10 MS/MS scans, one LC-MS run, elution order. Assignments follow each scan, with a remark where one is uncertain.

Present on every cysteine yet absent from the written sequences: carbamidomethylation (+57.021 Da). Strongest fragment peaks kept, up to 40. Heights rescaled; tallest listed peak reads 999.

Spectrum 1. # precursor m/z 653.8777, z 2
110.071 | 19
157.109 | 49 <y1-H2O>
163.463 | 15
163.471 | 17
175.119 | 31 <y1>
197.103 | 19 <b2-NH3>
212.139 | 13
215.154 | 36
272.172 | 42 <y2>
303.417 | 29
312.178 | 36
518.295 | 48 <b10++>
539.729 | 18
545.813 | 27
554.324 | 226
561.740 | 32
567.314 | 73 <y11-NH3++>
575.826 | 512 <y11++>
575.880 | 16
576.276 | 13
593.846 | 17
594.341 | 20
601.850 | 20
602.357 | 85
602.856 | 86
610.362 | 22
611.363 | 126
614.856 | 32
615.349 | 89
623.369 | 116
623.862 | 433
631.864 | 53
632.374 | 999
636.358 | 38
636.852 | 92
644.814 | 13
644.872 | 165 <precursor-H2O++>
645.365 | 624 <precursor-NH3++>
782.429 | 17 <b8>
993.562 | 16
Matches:
- RGGPK[Carbamyl]ATAPRPR (speculative)
- [Carbamyl]-RGGPKATAPRPR (speculative)

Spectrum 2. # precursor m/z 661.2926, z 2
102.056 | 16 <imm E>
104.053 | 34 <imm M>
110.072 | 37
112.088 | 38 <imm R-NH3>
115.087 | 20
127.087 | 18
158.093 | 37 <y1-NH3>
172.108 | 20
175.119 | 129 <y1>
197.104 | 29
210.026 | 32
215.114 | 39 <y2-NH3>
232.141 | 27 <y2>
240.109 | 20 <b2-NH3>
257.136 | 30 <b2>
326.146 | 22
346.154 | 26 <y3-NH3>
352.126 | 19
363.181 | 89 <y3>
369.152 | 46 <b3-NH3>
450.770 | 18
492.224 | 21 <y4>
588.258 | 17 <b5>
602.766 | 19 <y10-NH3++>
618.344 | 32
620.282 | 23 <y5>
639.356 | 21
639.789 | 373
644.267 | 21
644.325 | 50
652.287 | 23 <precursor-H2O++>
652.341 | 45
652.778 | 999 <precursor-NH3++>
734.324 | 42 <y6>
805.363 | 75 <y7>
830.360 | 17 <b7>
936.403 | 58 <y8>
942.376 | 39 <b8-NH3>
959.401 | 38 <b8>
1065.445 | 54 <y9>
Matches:
- [Carbamyl]-GREMANQEMGR (good)
Molecular formula: C49H84N20O19S2
From protein: Translation initiation factor IF-3 (infC, A0A0S4KP67)
Position in protein: 118-128
Stretches of unproven order: G1-R2

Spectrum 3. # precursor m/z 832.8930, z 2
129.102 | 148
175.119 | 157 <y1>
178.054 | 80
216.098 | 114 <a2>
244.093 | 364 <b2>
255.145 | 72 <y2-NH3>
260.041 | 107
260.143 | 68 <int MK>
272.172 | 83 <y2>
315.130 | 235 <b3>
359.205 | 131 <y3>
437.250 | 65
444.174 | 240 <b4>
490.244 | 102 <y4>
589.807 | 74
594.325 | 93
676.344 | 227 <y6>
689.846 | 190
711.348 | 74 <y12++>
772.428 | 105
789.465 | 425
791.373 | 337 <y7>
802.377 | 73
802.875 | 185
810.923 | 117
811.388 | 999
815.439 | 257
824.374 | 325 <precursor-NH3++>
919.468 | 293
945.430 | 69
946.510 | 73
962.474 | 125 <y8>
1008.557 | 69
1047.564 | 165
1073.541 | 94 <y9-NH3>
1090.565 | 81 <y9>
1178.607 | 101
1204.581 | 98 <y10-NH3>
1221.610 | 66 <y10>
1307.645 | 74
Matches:
- NEAEMKK[Carbamyl]DSVMSPR (tentative)
- NEAEMK[Carbamyl]KDSVMSPR (tentative)
From protein: CRISPR-associated protein Csd2 (NITINOP_2581, A0A0S4KSV4)
Position in protein: 284-297

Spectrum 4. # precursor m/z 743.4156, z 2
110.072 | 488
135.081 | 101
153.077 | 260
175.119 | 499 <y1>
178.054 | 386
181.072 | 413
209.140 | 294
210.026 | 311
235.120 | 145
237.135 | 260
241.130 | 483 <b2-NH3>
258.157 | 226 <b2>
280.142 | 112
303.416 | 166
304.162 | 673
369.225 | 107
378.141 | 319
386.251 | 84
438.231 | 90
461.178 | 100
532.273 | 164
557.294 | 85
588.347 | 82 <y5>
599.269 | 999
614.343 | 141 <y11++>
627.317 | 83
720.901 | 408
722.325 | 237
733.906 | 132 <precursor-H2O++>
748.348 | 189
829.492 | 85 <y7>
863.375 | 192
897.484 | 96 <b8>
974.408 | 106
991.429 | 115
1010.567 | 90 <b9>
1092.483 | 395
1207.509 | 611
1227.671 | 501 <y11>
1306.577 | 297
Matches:
- TRPTAEQIIATQR picked at isotope +1 (fair)

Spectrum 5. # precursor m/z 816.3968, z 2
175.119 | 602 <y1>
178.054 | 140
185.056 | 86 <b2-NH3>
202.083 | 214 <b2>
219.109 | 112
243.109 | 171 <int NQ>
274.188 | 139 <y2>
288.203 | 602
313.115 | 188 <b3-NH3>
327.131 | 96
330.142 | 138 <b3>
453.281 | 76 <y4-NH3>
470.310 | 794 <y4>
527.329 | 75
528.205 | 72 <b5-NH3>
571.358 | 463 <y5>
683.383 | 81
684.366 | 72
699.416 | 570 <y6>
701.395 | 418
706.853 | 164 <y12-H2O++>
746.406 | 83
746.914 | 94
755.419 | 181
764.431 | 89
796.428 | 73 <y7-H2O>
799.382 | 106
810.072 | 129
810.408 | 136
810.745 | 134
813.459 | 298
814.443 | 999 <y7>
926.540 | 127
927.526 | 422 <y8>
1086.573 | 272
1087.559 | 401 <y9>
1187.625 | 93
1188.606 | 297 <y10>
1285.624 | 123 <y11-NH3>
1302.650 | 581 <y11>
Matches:
- SNQNTCIN[Deamidated]QTPVVR (good)
Molecular formula: C65H110N22O25S
From protein: DNA-directed RNA polymerase subunit beta (rpoB, A0A0S4KTQ2)
Position in protein: 767-780
Stretches of unproven order: S1-N2, P11-V12

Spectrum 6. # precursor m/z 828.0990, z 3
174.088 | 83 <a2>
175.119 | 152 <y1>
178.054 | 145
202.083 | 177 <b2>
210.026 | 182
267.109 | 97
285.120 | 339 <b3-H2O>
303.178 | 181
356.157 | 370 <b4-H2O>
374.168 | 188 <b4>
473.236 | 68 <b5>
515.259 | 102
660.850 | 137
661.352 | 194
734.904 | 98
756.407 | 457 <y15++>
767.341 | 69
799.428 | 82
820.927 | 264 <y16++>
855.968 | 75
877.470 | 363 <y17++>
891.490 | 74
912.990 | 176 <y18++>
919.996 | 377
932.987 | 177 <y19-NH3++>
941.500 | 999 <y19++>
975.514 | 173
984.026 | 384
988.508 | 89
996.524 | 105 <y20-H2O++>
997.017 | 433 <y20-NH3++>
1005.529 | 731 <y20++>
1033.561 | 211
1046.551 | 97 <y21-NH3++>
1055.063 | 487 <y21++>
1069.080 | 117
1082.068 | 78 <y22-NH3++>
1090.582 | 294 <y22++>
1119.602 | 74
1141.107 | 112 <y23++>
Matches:
- NSTAVQGALEGGATINPASPSK[Carbamyl]GRR (speculative)

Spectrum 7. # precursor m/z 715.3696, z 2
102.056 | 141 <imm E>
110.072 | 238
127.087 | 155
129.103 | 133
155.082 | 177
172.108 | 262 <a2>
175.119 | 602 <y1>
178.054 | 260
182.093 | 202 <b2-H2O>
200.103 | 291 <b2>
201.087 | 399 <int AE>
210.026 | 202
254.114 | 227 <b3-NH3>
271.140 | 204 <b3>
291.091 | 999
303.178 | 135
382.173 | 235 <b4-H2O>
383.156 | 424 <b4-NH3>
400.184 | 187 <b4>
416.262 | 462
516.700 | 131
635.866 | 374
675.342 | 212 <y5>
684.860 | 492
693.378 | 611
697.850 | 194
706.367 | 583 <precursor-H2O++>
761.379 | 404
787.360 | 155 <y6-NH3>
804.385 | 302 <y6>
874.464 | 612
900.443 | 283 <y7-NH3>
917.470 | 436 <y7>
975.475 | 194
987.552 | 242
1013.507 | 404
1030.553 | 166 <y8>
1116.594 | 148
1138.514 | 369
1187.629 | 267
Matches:
- QAAEILEEEAK[Carbamyl]R (good)
Molecular formula: C59H100N18O23
From protein: Small ribosomal subunit protein uS2 (rpsB, A0A0S4KY60)
Position in protein: 75-86
Stretches of unproven order: Q1-A2, E8-K11

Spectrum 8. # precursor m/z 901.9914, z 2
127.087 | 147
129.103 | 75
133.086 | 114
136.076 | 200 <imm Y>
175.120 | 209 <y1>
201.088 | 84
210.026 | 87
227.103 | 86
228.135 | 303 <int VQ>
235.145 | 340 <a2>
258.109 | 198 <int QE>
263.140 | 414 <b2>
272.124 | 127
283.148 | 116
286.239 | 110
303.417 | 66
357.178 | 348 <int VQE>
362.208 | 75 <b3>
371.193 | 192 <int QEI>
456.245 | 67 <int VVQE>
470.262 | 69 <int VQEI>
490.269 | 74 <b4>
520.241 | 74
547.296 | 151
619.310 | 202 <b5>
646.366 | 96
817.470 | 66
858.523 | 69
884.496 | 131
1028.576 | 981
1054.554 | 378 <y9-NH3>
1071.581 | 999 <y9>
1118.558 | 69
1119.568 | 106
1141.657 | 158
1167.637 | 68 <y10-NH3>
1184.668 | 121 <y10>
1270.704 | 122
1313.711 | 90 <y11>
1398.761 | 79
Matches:
- YVVQEIPSDLLEK[Carbamyl]AR (tentative)

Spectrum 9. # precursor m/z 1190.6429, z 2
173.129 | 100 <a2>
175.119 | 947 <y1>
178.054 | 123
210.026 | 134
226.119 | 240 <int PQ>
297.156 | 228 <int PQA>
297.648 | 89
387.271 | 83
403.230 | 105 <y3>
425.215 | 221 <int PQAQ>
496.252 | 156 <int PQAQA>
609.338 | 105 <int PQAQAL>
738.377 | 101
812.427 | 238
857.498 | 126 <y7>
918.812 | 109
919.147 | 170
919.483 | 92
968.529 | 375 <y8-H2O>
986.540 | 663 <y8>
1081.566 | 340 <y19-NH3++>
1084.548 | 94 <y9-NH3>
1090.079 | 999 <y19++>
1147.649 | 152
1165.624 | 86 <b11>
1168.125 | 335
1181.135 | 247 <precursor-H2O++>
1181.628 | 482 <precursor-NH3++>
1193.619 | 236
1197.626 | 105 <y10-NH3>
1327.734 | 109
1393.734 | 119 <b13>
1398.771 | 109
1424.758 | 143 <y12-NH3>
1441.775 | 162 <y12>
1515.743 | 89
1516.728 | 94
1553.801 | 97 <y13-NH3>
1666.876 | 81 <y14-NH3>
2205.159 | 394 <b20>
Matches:
- TVPQAQALEQVLDEQGIRLDR picked at isotope +1 (good)
Molecular formula: C101H171N31O35
From protein: Adenylate kinase (adk, A0A0S4KQT4)
Position in protein: 89-109
Stretches of unproven order: T1-V2, P3-E9, Q10-V11, L12-D13, Q15-R18, L19-D20

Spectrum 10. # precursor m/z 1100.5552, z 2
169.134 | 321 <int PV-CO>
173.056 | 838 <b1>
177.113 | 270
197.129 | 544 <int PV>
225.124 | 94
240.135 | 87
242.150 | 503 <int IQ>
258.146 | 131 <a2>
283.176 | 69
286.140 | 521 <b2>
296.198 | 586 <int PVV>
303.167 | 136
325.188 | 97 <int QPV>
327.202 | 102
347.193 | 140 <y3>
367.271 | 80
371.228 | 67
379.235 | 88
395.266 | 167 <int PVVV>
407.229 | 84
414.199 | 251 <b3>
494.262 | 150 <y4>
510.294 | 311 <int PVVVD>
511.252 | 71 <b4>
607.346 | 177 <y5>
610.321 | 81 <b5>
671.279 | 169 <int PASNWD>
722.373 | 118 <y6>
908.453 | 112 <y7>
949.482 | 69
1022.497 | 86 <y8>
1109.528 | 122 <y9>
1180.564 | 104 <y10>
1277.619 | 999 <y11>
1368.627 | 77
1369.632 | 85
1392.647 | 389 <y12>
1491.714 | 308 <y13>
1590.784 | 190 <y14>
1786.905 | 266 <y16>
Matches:
- [Carbamyl]-EIQPVVVDPASNWDLFAEK (good)
Molecular formula: C100H150N24O32
From protein: Urea ABC transporter, urea binding protein UrtA (urtA, A0A0S4KYR4)
Position in protein: 103-121
Stretches of unproven order: A17-K19

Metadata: Sample from Candidatus Nitrospira inopinata. Proteomics of the comammox bacterium Nitrospira inopinata grown on guanidine or ammonium as sole substrate. The design compares protein expression between the two substrate treatments, with replicate cultures. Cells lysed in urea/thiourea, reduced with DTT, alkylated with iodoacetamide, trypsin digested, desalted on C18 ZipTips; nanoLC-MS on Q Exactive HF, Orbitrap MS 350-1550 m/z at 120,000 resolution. Cleavage enzyme: trypsin. Instrument = Q Exactive HF; fragmentation = HCD.